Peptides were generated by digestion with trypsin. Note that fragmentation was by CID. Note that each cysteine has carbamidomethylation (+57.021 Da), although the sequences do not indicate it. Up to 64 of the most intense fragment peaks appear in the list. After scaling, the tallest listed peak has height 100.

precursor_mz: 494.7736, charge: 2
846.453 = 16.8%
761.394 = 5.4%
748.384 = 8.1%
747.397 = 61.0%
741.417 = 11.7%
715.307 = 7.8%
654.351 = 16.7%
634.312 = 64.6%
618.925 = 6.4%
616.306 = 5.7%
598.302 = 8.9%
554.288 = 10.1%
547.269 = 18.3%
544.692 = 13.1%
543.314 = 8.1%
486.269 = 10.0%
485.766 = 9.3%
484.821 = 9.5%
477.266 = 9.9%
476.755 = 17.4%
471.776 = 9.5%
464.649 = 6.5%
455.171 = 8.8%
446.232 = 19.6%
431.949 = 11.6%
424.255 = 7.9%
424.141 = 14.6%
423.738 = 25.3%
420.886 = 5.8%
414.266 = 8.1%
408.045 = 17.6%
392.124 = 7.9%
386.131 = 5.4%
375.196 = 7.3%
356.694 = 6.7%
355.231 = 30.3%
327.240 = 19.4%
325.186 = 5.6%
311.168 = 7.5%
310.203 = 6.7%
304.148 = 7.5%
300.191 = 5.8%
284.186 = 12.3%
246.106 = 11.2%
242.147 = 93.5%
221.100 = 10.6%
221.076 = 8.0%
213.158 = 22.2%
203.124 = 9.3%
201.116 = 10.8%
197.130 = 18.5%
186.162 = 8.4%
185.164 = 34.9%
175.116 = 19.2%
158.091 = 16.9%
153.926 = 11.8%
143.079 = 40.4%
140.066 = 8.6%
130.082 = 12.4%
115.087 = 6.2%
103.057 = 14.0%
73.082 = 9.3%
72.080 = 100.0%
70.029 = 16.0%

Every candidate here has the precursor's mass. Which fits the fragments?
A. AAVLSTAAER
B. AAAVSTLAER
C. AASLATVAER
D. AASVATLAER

Answer A: AAVLSTAAER. Per candidate, the matched b and y ions number 11 for A, 5 for B, 5 for C and 5 for D.

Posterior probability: 0.99
Ions assigned:
72.080 → immonium V
242.147 → b3
634.312 → y6
747.397 → y7
143.079 → b2
185.164 → internal VL-CO
355.231 → b4
423.738 → y8(2+)
213.158 → internal VL
446.232 → y4
175.116 → y1
547.269 → y5
158.091 → y1-NH3
846.453 → y8
486.269 → prec-NH3(2+)
485.766 → prec-H2O(2+)
543.314 → b6
424.255 → b5-H2O
375.196 → y3
115.087 → a2
300.191 → internal VLS
616.306 → y6-H2O